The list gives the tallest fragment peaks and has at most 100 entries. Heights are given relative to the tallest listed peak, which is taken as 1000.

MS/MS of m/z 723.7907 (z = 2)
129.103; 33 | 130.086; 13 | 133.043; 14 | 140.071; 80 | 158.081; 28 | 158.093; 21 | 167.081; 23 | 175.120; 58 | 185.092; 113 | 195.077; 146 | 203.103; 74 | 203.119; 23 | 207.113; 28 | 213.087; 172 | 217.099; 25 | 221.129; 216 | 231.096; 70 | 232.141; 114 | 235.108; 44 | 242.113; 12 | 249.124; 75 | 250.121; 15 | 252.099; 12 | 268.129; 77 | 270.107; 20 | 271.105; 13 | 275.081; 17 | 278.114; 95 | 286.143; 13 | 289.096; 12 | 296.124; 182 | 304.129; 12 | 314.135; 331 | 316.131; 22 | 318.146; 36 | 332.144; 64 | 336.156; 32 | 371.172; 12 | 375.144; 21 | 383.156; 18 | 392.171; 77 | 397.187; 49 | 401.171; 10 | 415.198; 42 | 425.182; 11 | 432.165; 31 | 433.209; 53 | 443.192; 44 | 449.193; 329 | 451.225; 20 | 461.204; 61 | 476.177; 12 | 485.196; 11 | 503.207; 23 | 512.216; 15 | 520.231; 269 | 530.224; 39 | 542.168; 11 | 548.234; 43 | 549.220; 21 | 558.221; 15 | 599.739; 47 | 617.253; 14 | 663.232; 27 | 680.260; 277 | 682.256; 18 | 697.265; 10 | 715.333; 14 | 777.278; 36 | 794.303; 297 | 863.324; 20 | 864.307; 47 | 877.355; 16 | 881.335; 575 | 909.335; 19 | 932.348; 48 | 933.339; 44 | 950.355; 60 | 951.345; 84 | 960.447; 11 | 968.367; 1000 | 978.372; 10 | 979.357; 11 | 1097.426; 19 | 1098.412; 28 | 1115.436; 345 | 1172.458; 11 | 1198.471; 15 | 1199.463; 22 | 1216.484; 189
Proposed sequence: ETTFSSNC(+57.02)AGC(+57.02)GR (0.99)
Calculated mass: 1445.5664 Da
Mass error: +0.3 ppm
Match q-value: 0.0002
Source protein: Actin-binding LIM protein 1 (ABLIM1, O14639)
Residues: 219-231
Taxon: Homo sapiens
Matched peaks:
175.120 → y1
232.141 → y2
392.171 → y3
449.193 → y4
520.231 → y5
680.260 → y6
794.303 → y7
881.335 → y8
968.367 → y9
1115.436 → y10
558.221 → y10(2+)
1216.484 → y11
231.096 → b2
332.144 → b3
158.093 → y1-17
375.144 → y3-17
432.165 → y4-17
503.207 → y5-17
663.232 → y6-17
777.278 → y7-17
863.324 → y8-18
864.307 → y8-17
950.355 → y9-18
951.345 → y9-17
476.177 → y9-17(2+)
1097.426 → y10-18
1098.412 → y10-17
549.220 → y10-18(2+)
1198.471 → y11-18
1199.463 → y11-17
599.739 → y11-18(2+)
213.087 → b2-18
314.135 → b3-18
461.204 → b4-18
548.234 → b5-18
909.335 → b8-18
203.103 → a2
207.113 → int. FS-28
217.099 → int. FS-18
221.129 → int. TF-28
235.108 → int. FS
249.124 → int. TF
275.081 → int. NC(+57.02)
289.096 → int. C(+57.02)AG
318.146 → int. TFS-18
336.156 → int. TFS
133.043 → imm(C(cam))

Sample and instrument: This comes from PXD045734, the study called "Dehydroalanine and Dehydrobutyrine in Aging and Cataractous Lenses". Organism of origin: Homo sapiens. The sample: material: lens fiber cells; extract: urea-insoluble fraction. Protein cleavage by trypsin. MS instrument: Q Exactive | fragmentation: HCD.